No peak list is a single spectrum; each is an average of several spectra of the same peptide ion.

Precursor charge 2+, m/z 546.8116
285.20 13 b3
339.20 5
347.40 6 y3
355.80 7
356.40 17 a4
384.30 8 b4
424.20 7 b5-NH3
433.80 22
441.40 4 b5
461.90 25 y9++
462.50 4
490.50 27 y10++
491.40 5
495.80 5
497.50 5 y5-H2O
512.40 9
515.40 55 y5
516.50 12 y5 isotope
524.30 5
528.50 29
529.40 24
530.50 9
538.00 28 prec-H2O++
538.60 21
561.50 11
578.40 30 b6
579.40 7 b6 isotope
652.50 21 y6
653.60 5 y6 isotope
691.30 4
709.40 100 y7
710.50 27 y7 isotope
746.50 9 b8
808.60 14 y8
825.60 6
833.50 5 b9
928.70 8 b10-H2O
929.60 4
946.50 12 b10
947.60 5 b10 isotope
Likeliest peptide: LGNVGHPASIK - 0.99
Intensity explained: 72% | Bonds covered: 9 of 10 | Protein match: Vitellogenin-1 (VTG1, P87498)

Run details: Sample source (organism): Gallus gallus. Spectra were acquired by CID fragmentation. Fragment tolerance: 0.5 m/z.